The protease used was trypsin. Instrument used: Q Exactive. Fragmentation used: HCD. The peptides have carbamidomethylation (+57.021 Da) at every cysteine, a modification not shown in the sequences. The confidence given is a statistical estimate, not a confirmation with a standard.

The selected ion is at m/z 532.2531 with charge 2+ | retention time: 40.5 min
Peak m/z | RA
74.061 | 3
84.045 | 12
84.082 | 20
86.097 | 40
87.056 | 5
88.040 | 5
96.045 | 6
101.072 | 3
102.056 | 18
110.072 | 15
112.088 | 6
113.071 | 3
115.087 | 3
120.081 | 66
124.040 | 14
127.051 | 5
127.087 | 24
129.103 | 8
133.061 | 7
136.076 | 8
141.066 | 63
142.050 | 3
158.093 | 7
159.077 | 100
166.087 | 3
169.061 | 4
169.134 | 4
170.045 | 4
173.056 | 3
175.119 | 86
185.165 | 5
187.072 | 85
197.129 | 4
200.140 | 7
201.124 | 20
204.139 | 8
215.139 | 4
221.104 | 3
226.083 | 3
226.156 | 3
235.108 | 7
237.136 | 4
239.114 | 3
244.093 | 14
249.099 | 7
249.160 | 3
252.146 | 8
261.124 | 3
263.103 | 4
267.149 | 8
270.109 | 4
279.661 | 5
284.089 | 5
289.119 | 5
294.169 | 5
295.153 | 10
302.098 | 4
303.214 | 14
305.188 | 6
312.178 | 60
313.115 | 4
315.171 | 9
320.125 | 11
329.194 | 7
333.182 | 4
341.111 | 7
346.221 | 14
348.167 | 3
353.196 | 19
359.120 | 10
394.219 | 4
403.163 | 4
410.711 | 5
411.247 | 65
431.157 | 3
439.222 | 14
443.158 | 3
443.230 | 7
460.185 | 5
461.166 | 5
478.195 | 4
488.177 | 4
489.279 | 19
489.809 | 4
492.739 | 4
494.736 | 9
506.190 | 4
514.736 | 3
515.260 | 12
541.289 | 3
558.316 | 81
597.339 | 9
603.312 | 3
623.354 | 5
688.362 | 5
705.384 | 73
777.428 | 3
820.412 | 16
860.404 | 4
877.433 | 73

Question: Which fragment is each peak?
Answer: {"y(1) +R": 175.119, "y(2) +H": 312.178, "y(3) +V": 411.247, "y(4) +F": 558.316, "y(4)^2+": 279.661, "y(5) +F": 705.384, "y(5)^2+": 353.196, "y(6) +D": 820.412, "y(6)^2+": 410.711, "y(7) +G": 877.433, "y(7)^2+": 439.222, "b(2) +GE": 187.072, "b(3) +G": 244.093, "b(4) +D": 359.120, "b(5) +F": 506.190, "y(1)-17": 158.093, "y(2)-18": 294.169, "y(2)-17": 295.153, "y(3)-17": 394.219, "y(4)-17": 541.289, "y(5)-17": 688.362, "y(7)-17": 860.404, "y(8)-18^2+": 494.736, "b(2)-18": 169.061, "b(3)-18": 226.083, "b(4)-18": 341.111, "b(5)-18": 488.177, "a(2)": 159.077, "a(5)": 478.195, "int GD": 173.056, "int DF-28": 235.108, "int VH": 237.136, "int DF": 263.103, "int EGD-18": 284.089, "int EGD": 302.098, "int GDF": 320.125, "E-18 immonium": 84.045, "D immonium": 88.040, "E immonium": 102.056, "H immonium": 110.072, "R-17 immonium": 112.088, "F immonium": 120.081}

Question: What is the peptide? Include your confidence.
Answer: GEGDFFVHR, confident, 99%

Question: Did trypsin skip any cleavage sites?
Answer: The peptide contains none.

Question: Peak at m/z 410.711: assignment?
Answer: m/z 410.711 is y(6)^2+: the last 6 residues (DFFVHR), charge 2+.